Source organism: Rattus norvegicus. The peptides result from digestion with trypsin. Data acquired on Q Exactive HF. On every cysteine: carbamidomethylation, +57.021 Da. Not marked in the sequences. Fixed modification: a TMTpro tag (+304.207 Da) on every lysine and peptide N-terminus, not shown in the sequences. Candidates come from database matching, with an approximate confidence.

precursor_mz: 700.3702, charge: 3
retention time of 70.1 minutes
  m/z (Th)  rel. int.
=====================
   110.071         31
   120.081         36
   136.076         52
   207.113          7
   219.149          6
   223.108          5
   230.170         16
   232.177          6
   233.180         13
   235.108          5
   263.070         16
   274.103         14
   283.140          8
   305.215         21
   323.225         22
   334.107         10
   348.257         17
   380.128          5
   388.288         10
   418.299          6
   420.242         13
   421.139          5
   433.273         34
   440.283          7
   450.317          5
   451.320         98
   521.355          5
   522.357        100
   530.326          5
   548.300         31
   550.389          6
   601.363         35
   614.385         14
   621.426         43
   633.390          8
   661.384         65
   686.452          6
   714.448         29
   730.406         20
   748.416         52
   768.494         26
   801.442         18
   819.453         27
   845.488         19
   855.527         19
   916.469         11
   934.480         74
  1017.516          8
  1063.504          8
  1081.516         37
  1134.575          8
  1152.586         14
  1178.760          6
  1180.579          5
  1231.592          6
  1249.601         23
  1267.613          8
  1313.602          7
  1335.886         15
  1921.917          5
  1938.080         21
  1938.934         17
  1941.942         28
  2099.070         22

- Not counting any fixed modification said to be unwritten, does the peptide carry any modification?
  Yes, it is modified: oxidation on M7.

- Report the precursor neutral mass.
  (m/z − 1.00728) × 3 = 2098.089 Da.

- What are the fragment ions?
  451.32 y1 | 522.36 y2 | 621.43 y3 | 768.49 y4 | 855.53 y5 | 420.24 b1 | 548.30 b2 | 661.38 b3 | 748.42 b4 | 819.45 b5 | 934.48 b6 | 1081.52 b7 | 730.41 b4-H2O | 801.44 b5-H2O | 916.47 b6-H2O | 1017.52 b7-CH4SO | 1063.50 b7-H2O | 1180.58 b8-CH4SO | 1267.61 b9-CH4SO | 1313.60 b9-H2O | 633.39 a3 | 207.11 internal SF-CO | 235.11 internal SF | 263.07 internal DM(+15.99) | 274.10 internal SAD | 334.11 internal ADM(+15.99) | 421.14 internal SADM(+15.99) | 120.08 imm(F) | 136.08 imm(Y) | 305.22 whole tag

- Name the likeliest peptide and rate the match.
  - DQLSADM(+15.99)YSFVAK - very strong

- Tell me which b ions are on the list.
  b1, b2, b3, b4, b5, b6 and b7.

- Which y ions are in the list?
  y1, y2, y3, y4 and y5.

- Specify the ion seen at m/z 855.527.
  Peak at m/z 855.527, assigned y5: the last 5 residues (SFVAK), charge 1+.

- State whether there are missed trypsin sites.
  No missed cleavages.